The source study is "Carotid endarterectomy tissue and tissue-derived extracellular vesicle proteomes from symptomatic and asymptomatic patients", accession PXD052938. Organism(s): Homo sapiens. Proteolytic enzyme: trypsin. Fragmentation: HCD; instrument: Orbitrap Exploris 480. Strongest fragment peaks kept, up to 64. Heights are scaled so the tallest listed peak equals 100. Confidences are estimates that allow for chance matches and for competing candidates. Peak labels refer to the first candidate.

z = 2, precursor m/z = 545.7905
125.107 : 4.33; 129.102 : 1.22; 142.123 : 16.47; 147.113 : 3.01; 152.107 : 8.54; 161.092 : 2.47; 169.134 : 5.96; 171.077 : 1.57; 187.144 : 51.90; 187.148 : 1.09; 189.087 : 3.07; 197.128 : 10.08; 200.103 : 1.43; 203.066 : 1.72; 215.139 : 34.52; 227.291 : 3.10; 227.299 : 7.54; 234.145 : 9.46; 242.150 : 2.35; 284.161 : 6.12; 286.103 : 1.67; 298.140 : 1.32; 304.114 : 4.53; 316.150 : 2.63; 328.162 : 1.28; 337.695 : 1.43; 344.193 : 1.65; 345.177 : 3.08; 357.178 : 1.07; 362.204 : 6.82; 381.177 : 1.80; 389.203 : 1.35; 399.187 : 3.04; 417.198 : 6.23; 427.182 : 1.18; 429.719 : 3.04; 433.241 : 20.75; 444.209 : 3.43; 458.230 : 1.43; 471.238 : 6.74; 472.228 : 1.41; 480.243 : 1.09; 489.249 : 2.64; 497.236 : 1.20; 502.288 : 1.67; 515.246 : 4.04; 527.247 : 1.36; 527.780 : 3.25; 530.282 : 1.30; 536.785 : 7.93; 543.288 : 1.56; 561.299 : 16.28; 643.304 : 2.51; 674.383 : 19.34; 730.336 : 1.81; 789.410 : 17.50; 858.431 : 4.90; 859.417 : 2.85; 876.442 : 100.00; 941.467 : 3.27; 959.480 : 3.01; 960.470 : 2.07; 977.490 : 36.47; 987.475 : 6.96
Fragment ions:
  876.442 y8
  187.144 a2
  977.490 y9
  215.139 b2
  433.241 y4
  674.383 y6
  789.410 y7
  561.299 y5
  197.128 b2-H2O
  234.145 y2
  536.785 precursor-H2O++
  362.204 y3
  417.198 b4
  284.161 b3-H2O
  858.431 y8-H2O
  304.114 int(TSD)
  444.209 int(SDLQ)
  345.177 y3-NH3
  189.087 int(TS)
  429.719 y8-H2O++
  399.187 b4-H2O
  959.480 y9-H2O
  147.113 y1
  859.417 y8-NH3
  489.249 y9++
  316.150 int(SDL)
  161.092 int(TS-CO)
  242.150 int(LQ)
  960.470 y9-NH3
  203.066 int(SD)
  286.103 int(TSD-H2O)
  502.288 a5
  344.193 y3-H2O
  171.077 int(TS-H2O)
  543.288 y5-H2O
  200.103 int(QA)
  337.695 y6++
  389.203 a4
  298.140 int(SDL-H2O)
  530.282 b5
  328.162 int(QAQ)
  129.102 y1-H2O
  480.243 y9-H2O++
  357.178 int(DLQ)
Ranked matches:
1) LTSDLQAQSK, probability 99%
Elemental formula: C45H79N13O18
Calculated monoisotopic mass: 1089.5666 Da
Precursor error: -0.1 ppm
Bond coverage: 9 of 9
Protein: Vitronectin (VTN, P04004)
Residues: 98-107
Order taken from the database: none